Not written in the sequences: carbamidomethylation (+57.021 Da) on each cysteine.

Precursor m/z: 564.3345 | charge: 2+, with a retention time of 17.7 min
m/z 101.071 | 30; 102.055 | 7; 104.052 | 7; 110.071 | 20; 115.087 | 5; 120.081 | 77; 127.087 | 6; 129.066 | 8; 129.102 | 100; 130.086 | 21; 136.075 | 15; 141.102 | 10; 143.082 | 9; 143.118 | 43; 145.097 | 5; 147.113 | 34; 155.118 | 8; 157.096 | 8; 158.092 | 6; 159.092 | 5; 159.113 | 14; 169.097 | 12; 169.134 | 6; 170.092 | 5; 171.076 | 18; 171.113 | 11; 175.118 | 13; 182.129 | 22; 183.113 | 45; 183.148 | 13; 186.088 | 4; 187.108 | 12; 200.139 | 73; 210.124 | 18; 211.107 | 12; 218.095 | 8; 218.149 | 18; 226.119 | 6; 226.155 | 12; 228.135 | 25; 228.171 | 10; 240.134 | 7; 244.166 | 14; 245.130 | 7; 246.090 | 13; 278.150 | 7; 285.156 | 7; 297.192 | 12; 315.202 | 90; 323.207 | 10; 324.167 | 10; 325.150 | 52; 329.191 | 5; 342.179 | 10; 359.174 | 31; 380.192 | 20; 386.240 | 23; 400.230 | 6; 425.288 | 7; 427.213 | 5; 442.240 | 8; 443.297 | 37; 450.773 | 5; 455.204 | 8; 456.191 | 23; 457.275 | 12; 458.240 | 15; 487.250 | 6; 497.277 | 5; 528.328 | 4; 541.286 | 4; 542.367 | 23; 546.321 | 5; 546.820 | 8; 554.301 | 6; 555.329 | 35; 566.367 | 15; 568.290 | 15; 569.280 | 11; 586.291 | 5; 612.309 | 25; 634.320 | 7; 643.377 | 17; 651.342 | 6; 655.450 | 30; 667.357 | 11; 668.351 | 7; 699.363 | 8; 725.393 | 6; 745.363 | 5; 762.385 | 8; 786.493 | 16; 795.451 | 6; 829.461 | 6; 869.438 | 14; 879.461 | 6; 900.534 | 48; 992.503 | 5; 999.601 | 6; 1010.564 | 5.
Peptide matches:
- QVNMLVKPAK (0.99)
Share of listed intensity explained: 57%
Cleavages seen: 9 of 9
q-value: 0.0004
Measured neutral mass: 1126.654 Da
Order not shown by the fragments: none
Fragment matches: 101.07 (a1) | 104.05 (imm(M)) | 129.10 (y1-H2O) | 130.09 (y1-NH3) | 141.10 (int. PA-CO) | 147.11 (y1) | 169.10 (int. PA) | 200.14 (a2) | 210.12 (b2-H2O) | 211.11 (b2-NH3) | 218.10 (int. NM-CO) | 218.15 (y2) | 226.16 (int. KP) | 228.14 (b2) | 228.17 (int. VK) | 245.13 (int. ML) | 246.09 (int. NM) | 297.19 (y3-H2O) | 315.20 (y3) | 324.17 (b3-H2O) | 325.15 (b3-NH3) | 342.18 (b3) | 359.17 (int. NML) | 425.29 (y4-H2O) | 443.30 (y4) | 450.77 (y8^2+) | 455.20 (b4-H2O) | 456.19 (b4-NH3) | 458.24 (int. VNML) | 542.37 (y5) | 555.33 (p-H2O^2+) | 568.29 (b5-H2O) | 569.28 (b5-NH3) | 655.45 (y6) | 667.36 (b6-H2O) | 786.49 (y7) | 795.45 (b7-H2O) | 900.53 (y8) | 999.60 (y9)

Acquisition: The protease here was trypsin. Spectra were acquired on Orbitrap Exploris 480.